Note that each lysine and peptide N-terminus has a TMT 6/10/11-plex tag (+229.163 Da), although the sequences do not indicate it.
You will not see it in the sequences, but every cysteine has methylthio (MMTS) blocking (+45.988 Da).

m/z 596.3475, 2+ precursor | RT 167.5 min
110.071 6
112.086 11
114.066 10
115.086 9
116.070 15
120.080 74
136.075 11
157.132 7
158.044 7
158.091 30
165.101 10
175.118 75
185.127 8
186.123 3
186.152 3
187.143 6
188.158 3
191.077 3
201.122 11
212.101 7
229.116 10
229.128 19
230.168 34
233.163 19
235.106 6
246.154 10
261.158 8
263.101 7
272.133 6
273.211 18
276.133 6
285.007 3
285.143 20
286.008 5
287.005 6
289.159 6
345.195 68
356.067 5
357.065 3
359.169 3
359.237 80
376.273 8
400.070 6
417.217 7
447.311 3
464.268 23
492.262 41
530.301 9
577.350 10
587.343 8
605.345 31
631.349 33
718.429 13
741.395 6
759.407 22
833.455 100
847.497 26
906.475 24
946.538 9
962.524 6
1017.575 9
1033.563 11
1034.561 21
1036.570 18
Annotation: 175.118 is y1, 246.154 is y2, 359.237 is y3, 587.343 is y5, 847.497 is y7, 345.195 is b1, 492.262 is b2, 605.345 is b3, 718.429 is b4, 833.455 is b5, 946.538 is b6, 1017.575 is b7, 158.091 is y1-17, 229.128 is y2-17, 464.268 is a2, 577.350 is a3, 157.132 is int(IA-28), 185.127 is int(IA), 201.122 is int(LD-28), 229.116 is int(LD), 233.163 is int(FL-28), 261.158 is int(FL), 112.086 is R-17 immonium, 120.080 is F immonium, 230.168 is tag ion
Peptide matches:
1. DFLLDIAR (prob. 0.99)
Chemical formula: C52[13C]4H91N12[15N]O15 | Error: -4.8 ppm | Backbone bonds with an ion: 7 of 7 | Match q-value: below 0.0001 | Neutral mass: 1190.680 Da | Residues the ladder does not order: none

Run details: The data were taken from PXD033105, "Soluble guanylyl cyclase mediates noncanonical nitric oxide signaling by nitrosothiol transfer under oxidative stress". The study's record names Mus musculus and Rattus norvegicus. Digestion enzyme: trypsin. Which instrument? Q Exactive HF.